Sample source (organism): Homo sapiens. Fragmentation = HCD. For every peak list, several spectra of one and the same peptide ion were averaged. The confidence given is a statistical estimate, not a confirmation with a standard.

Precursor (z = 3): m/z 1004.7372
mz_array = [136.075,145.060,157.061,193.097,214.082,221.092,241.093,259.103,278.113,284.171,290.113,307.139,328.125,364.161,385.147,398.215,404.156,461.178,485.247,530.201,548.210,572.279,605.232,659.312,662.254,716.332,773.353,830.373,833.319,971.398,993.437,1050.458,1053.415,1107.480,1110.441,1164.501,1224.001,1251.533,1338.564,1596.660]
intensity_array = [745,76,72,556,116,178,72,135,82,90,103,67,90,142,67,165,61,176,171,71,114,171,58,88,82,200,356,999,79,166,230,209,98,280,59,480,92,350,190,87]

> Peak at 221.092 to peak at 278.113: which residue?
With a residue mass of 57.021, glycine (G) matches the gap of 57.021.

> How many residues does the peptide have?
Peptide length = 39 residues.

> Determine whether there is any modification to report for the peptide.
No modifications to list.

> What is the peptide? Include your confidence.
GYGGGSSGGGGGGYGGGSSGGGSSSGGGYGGGSSSGGHK
Confidence in the match: 0.99
Lower-ranked matches: n/a

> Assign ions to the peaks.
[(830.373, "y10"), (136.075, "Imm-Y"), (193.097, "a2"), (1164.501, "y14"), (773.353, "y9"), (1251.533, "y15"), (1107.480, "y13"), (993.437, "y11"), (1050.458, "y12"), (716.332, "y8"), (1338.564, "y16"), (221.092, "b2"), (461.178, "b6-18"), (572.279, "y6"), (485.247, "y5"), (971.398, "y25(2+)"), (398.215, "y4"), (259.103, "int. GGGS"), (548.210, "b7-18"), (1224.001, "y32(2+)"), (284.171, "y2"), (659.312, "y7"), (1596.660, "y20"), (662.254, "b9-18"), (278.113, "b3"), (833.319, "b12-18"), (145.060, "int. GS"), (605.232, "b8-18")]

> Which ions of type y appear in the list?
y2, y4, y5, y6, y7, y8, y9, y10, y11, y12, y13, y14, y15, y16, y20, y25 and y32.

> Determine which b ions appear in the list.
b2 and b3.